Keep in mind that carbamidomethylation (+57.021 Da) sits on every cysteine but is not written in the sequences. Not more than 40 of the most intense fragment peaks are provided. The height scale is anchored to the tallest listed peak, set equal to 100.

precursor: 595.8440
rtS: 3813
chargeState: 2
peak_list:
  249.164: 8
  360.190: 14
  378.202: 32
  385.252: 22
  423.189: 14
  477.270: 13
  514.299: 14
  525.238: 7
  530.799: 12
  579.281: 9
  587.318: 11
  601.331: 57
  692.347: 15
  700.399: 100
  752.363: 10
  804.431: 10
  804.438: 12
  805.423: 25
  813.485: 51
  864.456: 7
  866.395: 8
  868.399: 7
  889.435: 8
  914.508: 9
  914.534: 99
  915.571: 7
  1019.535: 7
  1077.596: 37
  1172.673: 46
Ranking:
1. IYTLVSEPLR, probability 99%
Formula: C55H91N13O16; Intensity explained: 65%; Bonds covered: 7 of 9; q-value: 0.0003; Precursor neutral mass: 1189.673 Da
Identified fragments:
- 385.252: y3
- 514.299: y4
- 601.331: y5
- 700.399: y6
- 813.485: y7
- 914.534: y8
- 1077.596: y9
- 378.202: b3
- 360.190: b3-18
- 477.270: int YTLV

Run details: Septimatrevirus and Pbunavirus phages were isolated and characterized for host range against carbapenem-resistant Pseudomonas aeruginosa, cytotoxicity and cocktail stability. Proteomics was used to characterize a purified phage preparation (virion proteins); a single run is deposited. Digestion: trypsin. Mass spectrometer used: timsTOF HT.